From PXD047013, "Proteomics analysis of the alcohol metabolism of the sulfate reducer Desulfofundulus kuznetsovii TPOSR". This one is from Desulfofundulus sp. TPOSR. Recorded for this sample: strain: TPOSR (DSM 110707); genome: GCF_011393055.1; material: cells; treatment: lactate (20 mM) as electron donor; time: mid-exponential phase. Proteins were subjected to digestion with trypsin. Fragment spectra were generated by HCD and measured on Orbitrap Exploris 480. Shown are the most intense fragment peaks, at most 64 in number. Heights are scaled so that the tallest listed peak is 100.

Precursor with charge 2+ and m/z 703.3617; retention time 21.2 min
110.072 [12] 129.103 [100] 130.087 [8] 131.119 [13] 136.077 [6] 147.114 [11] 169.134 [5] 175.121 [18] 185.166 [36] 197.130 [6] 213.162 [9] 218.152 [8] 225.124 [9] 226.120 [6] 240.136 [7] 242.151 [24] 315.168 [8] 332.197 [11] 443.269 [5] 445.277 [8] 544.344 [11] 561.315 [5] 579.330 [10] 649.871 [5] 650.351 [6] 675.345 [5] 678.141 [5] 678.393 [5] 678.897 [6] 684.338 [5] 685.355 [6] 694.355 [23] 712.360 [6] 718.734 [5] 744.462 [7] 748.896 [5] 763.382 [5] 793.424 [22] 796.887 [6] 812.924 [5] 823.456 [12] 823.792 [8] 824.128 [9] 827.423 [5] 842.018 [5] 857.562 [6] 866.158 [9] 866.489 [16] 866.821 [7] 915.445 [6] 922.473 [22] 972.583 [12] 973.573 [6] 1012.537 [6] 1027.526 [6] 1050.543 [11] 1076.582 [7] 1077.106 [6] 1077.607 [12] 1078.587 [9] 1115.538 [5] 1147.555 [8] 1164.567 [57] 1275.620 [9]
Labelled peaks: 175.121 [y1 +R]; 579.330 [y4 +QLY]; 694.355 [y5 +D]; 793.424 [y6 +V]; 922.473 [y7 +E]; 1164.567 [y9 +NQ]; 242.151 [b2 +IQ]; 712.360 [b6]; 561.315 [y4-18]; 1147.555 [y9-17]; 1275.620 [y10-17]; 225.124 [b2-17]; 136.077 [Y immonium]
Rank 1: IQNQEVDQLYR (0.99)
Elemental formula: C60H96N18O21; Calculated mass: 1404.6997 Da; Share of listed intensity explained: 30%; From protein: Uncharacterized protein (SAMN02745219_03492, A0A1M6MPA7); Position in protein: 111-121; Neutral mass: 1404.709 Da; Residues the ladder does not order: I1-Q2, N3-Q4, Q8-Y10